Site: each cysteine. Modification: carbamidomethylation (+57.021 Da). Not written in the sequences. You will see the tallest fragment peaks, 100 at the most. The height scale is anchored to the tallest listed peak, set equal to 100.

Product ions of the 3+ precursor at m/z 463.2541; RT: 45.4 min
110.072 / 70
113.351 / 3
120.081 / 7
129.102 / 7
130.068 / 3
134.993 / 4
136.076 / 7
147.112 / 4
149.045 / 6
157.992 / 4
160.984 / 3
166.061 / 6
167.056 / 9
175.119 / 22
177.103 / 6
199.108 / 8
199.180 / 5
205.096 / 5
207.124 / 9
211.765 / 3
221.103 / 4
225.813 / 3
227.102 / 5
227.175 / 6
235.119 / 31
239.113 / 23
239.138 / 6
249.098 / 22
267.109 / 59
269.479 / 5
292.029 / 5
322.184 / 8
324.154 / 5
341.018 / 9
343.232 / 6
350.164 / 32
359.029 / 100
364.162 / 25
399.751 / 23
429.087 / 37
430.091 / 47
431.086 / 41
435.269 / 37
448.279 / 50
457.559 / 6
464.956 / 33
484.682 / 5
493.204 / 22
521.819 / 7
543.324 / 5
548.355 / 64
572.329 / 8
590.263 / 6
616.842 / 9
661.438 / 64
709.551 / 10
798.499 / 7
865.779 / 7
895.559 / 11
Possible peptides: {"HEPEPHILLFR": 0.99}
Mods: none
Elemental formula: C65H98N18O16
Monoisotopic mass: 1386.7408 Da
Precursor mass error: -0.3 ppm
Backbone bonds with an ion: 9 of 10
Measured neutral mass: 1386.740 Da
Order taken from the database: H1-E2
Peak annotations: 110.072 imm(H) | 548.355 y4 | 661.438 y5 | 267.109 b2 | 448.279 y7++ | 435.269 y3 | 235.119 int PH | 364.162 b3 | 399.751 y6++ | 239.113 a2 | 175.119 y1 | 493.204 b4 | 249.098 b2-H2O | 895.559 y7 | 616.842 y10-H2O++ | 207.124 int PH-CO | 199.108 int EP-CO | 322.184 y2 | 798.499 y6 | 120.081 imm(F) | 590.263 b5 | 227.175 int IL | 227.102 int EP | 324.154 int PEP | 199.180 int IL-CO

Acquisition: Source species: Homo sapiens. The fragments were produced by HCD.